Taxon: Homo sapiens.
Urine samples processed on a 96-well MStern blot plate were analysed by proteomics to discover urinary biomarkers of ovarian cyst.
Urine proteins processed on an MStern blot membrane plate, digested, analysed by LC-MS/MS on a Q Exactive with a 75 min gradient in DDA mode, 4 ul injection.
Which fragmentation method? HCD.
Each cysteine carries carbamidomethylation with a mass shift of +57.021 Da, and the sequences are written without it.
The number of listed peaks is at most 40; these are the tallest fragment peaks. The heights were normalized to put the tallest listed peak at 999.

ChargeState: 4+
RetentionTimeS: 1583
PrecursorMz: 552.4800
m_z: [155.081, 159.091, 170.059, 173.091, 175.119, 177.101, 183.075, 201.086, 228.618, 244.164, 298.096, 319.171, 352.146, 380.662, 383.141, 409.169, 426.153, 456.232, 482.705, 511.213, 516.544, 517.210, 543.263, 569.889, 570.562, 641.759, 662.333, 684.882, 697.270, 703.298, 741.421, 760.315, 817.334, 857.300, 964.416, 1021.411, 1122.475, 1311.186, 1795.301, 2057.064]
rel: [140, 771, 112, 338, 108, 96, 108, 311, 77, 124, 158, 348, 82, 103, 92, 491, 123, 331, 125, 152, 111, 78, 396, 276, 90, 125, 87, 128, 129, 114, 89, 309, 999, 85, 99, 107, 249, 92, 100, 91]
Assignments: immonium W 159.091, a2 173.091, y1 175.119, b2-H2O 183.075, b2 201.086, y4++ 228.618, internal-CH 298.096, y3 319.171, y6++ 352.146, y7++ 380.662, y8++ 409.169, internal-CHQ 426.153, y4 456.232, y9++ 482.705, y10++ 511.213, y14+++ 516.544, y5 543.263, y15+++ 569.889, y12++ 641.759, y13-NH3++ 697.270, y6 703.298, y7 760.315, y8 817.334, y9 964.416, y10 1021.411, y11 1122.475
Likeliest peptide: EAIWCHQCTGFGGCSHGSR
Probability correct: 99%
Not ruled out: none found
Modified residues: only the fixed ones
Elemental formula: C90H131N31O29S3
Protein's organism: Homo sapiens